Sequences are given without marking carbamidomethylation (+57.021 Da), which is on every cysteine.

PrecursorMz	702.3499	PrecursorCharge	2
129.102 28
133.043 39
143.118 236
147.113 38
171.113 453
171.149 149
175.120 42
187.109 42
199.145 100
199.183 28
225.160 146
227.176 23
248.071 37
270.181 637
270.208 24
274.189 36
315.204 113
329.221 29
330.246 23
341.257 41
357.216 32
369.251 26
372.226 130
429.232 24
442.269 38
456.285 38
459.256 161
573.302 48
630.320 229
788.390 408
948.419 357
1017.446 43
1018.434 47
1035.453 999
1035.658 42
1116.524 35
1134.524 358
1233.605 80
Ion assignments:
y1-H2O: 129.102
C(cam) immonium: 133.043
a2: 143.118
y1: 147.113
b2: 171.113
int(VV-CO): 171.149
int(VS): 187.109
int(VV): 199.145
int(SC): 248.071
b3: 270.181
y3: 315.204
a4: 341.257
b4: 369.251
y4: 372.226
b5: 456.285
y5: 459.256
y6: 573.302
y7: 630.320
y9: 788.390
y10: 948.419
y11-H2O: 1017.446
y11-NH3: 1018.434
y11: 1035.453
y12-H2O: 1116.524
y12: 1134.524
Interpretation: GIVVSCSAGNSGPAK (confident, 99%)
Modifications: only the fixed ones
Bond coverage: 11 of 14
Source protein: Subtilisin-like protease (LOC101251304, A0A3Q7H8H1)
Precursor neutral mass: 1402.685 Da

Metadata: The specimen is from Solanum lycopersicum. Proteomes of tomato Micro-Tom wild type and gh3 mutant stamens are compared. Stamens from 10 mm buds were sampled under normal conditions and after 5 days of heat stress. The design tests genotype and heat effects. Sample details: strain: Micro-Tom; material: stamens from 10 mm floral buds. The proteins underwent trypsin digestion. Instrument = Q Exactive.